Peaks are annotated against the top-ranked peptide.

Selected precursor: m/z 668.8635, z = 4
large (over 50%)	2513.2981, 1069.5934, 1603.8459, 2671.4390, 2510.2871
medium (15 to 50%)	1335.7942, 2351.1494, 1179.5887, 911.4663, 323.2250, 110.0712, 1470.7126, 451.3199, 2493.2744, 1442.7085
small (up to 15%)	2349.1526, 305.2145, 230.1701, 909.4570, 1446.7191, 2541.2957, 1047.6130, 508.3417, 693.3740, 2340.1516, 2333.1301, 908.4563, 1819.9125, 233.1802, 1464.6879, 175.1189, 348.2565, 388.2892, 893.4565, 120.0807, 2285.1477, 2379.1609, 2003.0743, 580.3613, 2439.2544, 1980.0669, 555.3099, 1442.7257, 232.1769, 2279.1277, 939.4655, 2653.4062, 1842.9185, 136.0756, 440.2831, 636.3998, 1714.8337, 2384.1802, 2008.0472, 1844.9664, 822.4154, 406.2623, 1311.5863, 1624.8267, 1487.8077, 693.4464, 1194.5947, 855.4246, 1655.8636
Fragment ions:
451.3199: y1 +K[TMTpro]
508.3417: y2 +G
636.3998: y3 +Q
1047.6130: y7
1980.0669: y12
406.2623: b1 +[TMTpro]-T
693.3740: b4 +ATD
822.4154: b5 +E
893.4565: b6 +A
136.0756: immonium Y
305.2145: whole tag
Possible identities:
#1 [TMTpro]-TATDEAYK[TMTpro]DPSNLQGK[TMTpro] with a sodium ion in place of a proton (+21.982 Da) (unlocalised) - 0.40
Precursor neutral mass: 2671.425 Da

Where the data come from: The origin of the sample is Rattus norvegicus. Experimental condition: material: hippocampus; time: aged (70 weeks old at start); tmt mix: ethanol gavage and water gavage rats; fraction: 24. The proteins were cleaved with trypsin. Acquired on Q Exactive HF.